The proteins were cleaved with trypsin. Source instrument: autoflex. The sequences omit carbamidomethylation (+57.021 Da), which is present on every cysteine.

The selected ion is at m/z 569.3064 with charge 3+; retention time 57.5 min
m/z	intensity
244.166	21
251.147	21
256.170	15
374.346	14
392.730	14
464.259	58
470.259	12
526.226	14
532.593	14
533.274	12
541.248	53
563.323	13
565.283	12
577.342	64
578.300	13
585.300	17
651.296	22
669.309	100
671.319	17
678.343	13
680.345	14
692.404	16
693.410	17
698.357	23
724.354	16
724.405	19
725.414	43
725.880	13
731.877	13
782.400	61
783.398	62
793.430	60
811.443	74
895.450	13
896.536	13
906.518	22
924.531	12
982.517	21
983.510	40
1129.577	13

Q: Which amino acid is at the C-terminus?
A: Lysine, K.

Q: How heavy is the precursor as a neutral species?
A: M = (m/z − 1.00728) × 3 = 1704.897 Da.

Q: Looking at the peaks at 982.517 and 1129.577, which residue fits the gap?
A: Delta = 147.060; match: phenylalanine (F) (residue mass 147.068).

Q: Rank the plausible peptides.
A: LHNVLFSILQCHPK
Est. probability: 0.99

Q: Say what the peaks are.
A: y2 at 244.166 | y4 at 541.248 | y5 at 669.309 | y6 at 782.400 | y8 at 982.517 | y9 at 1129.577 | y9++ at 565.283 | b2 at 251.147 | b4 at 464.259 | b5 at 577.342 | b6 at 724.405 | b7 at 811.443 | b8 at 924.531 | b12++ at 731.877 | b7-H2O at 793.430 | b8-H2O at 906.518 | a8 at 896.536 | y6 M+1 at 783.398